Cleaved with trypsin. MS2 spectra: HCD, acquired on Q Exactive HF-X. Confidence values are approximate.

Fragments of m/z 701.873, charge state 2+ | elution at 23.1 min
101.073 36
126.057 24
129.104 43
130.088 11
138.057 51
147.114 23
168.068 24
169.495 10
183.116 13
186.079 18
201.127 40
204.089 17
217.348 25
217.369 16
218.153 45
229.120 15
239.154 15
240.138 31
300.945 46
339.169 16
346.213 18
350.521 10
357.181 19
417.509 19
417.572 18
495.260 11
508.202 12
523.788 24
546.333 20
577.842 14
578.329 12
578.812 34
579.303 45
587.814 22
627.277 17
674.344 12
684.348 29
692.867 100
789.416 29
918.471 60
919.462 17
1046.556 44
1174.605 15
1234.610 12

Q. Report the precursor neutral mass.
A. From (m/z − 1.00728) × 2 we get 1401.731 Da.

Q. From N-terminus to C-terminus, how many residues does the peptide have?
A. 12 residues in total.

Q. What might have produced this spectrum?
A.
  EVQKENESLQAK - 0.99

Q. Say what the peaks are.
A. precursor-H2O++ at 692.867; y8 at 918.471; y2 at 218.153; y10-NH3++ at 579.303; y9 at 1046.556; y1-H2O at 129.104; a2 at 201.127; imm(Q) at 101.073; y10-H2O++ at 578.812; y7 at 789.416; y9++ at 523.788; y1 at 147.114; y10++ at 587.814; y5 at 546.333; b3 at 357.181; y3 at 346.213; b3-H2O at 339.169; b2 at 229.120; y10 at 1174.605; y1-NH3 at 130.088

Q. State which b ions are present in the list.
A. b2 and b3.